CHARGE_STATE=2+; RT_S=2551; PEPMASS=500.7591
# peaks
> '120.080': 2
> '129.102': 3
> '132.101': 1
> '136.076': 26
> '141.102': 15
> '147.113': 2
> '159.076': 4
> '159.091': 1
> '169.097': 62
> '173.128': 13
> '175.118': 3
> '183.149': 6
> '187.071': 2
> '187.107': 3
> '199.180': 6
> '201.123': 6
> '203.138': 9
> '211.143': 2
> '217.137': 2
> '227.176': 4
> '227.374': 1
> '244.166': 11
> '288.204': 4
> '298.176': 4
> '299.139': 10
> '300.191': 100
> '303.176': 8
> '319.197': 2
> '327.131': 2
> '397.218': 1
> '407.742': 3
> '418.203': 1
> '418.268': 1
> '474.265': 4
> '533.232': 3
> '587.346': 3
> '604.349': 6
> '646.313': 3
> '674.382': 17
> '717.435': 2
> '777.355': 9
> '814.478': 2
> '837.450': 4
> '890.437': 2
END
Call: YYSLGEIR (prob. 0.99)
Calculated monoisotopic mass: 999.5025 Da | Cleavages seen: 6 of 7 | Taxon: Homo sapiens | Measured neutral mass: 999.504 Da | Order taken from the database: G5-E6
Assignments: imm Y = 136.076, y1 = 175.118, y2 = 288.204, a2 = 299.139, b2 = 327.131, y4 = 474.265, y5 = 587.346, y6 = 674.382, y7 = 837.450

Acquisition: The material is from Homo sapiens. Conditions of this sample: strain: ARPE-19; material: late endosomes; genotype: wild type. Digestion of the proteins employed trypsin. Data were collected on Q Exactive HF.